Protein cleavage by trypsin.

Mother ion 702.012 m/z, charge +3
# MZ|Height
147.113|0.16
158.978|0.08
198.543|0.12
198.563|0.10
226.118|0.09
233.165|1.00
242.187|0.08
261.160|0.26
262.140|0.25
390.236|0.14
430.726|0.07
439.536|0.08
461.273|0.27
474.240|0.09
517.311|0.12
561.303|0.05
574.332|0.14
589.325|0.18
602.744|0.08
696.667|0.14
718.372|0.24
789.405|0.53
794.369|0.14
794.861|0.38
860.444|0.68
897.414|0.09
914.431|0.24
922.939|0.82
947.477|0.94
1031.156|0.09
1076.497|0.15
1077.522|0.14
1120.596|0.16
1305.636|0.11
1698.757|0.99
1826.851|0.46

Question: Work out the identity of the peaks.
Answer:
ion	m/z
y1 +K	147.113
y2 +D	262.140
y3 +K	390.236
y4 +A	461.273
y5 +Q	589.325
y6 +E	718.372
y7 +A	789.405
y8 +A	860.444
y8++	430.726
y9 +S	947.477
y9++	474.240
y15++	794.369
b2 +FL	261.160
b4 +KQ	517.311
b5 +G	574.332
y16-NH3	1698.757
y17-NH3	1826.851
a2	233.165
internal PQ	226.118
internal LK	242.187

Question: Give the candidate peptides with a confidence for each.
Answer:
1) FLKQGPQDNESAAEQAKDK (0.99)

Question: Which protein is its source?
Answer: Uncharacterized protein (SMACR_00823, A0A8S9A2A6), residues 311 to 329.

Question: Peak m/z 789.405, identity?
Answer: m/z 789.405 is identified as y7, representing the last 7 residues (AEQAKDK), charge 1+.

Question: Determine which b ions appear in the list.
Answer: b2, b4 and b5.

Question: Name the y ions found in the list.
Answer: y1, y2, y3, y4, y5, y6, y7, y8, y9 and y15.